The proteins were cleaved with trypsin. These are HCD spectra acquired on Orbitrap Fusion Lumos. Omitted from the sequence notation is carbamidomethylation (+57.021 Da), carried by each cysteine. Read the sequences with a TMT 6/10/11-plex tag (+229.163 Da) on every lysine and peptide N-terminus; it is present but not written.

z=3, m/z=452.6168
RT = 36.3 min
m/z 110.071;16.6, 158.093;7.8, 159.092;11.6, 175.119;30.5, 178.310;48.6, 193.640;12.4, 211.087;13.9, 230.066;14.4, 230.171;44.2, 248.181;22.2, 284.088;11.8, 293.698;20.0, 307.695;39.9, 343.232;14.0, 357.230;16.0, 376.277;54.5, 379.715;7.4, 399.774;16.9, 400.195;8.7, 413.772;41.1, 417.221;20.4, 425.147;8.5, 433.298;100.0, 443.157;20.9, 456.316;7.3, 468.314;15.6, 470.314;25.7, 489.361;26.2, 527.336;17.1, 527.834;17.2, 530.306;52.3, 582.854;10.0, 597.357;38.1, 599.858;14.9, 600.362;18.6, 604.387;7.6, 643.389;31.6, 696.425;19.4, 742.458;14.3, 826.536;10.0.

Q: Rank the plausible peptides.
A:
1. RVEVILNQR | 99%

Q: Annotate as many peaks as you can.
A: y1+ = 175.12, y3+ = 417.22, y4+ = 530.31, y5+ = 643.39, y6+ = 742.46, b1++ = 193.64, b3++ = 307.70, b4++ = 357.23, b5+ = 826.54, b5++ = 413.77, b6++ = 470.31, b7++ = 527.34, y1-NH3+ = 158.09, y3-NH3+ = 400.20, b2-NH3+ = 468.31, b3-NH3+ = 597.36, b4-NH3+ = 696.43, b8-NH3++ = 582.85, intact tag = 230.17, b7++ 13C = 527.83